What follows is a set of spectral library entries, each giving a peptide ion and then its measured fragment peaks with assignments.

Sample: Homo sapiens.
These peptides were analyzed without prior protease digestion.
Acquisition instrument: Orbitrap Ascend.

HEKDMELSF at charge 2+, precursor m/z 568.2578
110.071 <176> <imm(H)>, 119.049 <43>, 120.081 <234> <imm(F)>, 123.044 <28>, 129.102 <44>, 133.032 <37>, 135.035 <38>, 136.076 <235>
143.082 <40>, 147.044 <45>, 150.058 <76>, 165.055 <180>, 166.086 <272> <y1>, 171.149 <327>, 173.129 <40>, 182.081 <314>
191.086 <27>, 199.144 <74>, 201.124 <59>, 207.113 <68>, 219.080 <40>, 219.134 <25>, 235.145 <30>, 237.091 <74>
237.135 <79>, 239.114 <55> <a2>, 243.134 <28>, 249.099 <38> <b2-H2O>, 253.118 <574> <y2>, 253.134 <36>, 261.090 <30>, 267.109 <188> <b2>
286.050 <33>, 295.166 <83>, 314.172 <46>, 368.176 <60>, 371.663 <32>, 376.117 <37> <int DME>, 385.661 <52> <b6^2>, 395.203 <32> <b3>
404.204 <27>, 407.070 <51>, 412.196 <25>, 415.180 <29>, 419.200 <28>, 429.176 <135>, 433.198 <33> <b7-H2O^2>, 451.211 <25>
458.631 <27>, 467.709 <29>, 492.223 <40> <b4-H2O>, 494.725 <114>, 503.258 <25>, 510.229 <36> <b4>, 512.113 <31>, 532.240 <27>
536.312 <30>, 550.281 <59>, 584.065 <24>, 617.298 <31>, 621.262 <74>, 623.317 <38>, 625.143 <81>, 641.270 <77> <b5>
643.152 <112>, 680.238 <48>, 728.236 <31>, 734.355 <39>, 738.224 <50>, 742.322 <50> <a6>, 746.339 <40>, 752.302 <68> <b6-H2O>
756.237 <134>, 767.355 <41>, 768.371 <33>, 770.314 <372> <b6>, 785.364 <38>, 822.309 <57>, 823.287 <34>, 839.335 <152>
841.289 <91>, 841.385 <37>, 855.305 <61>, 855.404 <583> <a7>, 857.347 <303>, 865.388 <93> <b7-H2O>, 880.440 <66>, 883.400 <999> <b7>
898.454 <92>, 925.411 <118>, 942.436 <273> <a8>, 952.417 <238> <b8-H2O>, 954.377 <41>, 967.473 <58>, 970.433 <495> <b8>, 985.486 <48>
998.457 <44> <y8>, 1070.612 <147>, 1117.504 <158>, 1135.604 <275>
Confidence: 99%

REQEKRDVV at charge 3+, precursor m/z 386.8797
110.071 <18>, 118.086 <27> <y1>, 129.102 <56>, 149.045 <12>, 157.109 <16>, 223.082 <11>, 227.103 <14>, 240.135 <14>
272.135 <11> <int RD>, 276.488 <11>, 281.051 <12>, 285.494 <11>, 285.691 <15>, 286.151 <59> <b2>, 303.177 <33>, 311.650 <10>
314.853 <12>, 337.856 <11>, 348.186 <12>, 365.540 <17>, 371.878 <13>, 381.207 <17> <p-NH3^3>, 381.252 <19>, 393.217 <13>
400.229 <13> <int KRD>, 405.715 <39> <b6-NH3^2>, 414.210 <36> <b3>, 423.234 <13>, 427.236 <18>, 442.251 <11>, 450.765 <15>, 462.735 <14> <b7-H2O^2>
463.730 <44>, 481.248 <18>, 488.284 <61> <y4>, 507.781 <14>, 515.258 <40> <a4>, 524.290 <27>, 526.232 <13> <b4-NH3>, 531.284 <11>
543.252 <49> <b4>, 616.379 <29> <y5>, 672.343 <12>, 773.419 <38>, 870.491 <229>, 887.102 <12>, 925.449 <219> <b7-NH3>, 942.476 <999> <b7>
960.487 <54>, 996.522 <101>, 1013.548 <335> <a8>, 1024.524 <31> <b8-NH3>, 1041.545 <125> <b8>, 1044.675 <21>, 1059.556 <303>, 1112.620 <197>
1157.762 <43>, 1158.624 <518> <p>
Confidence: 99%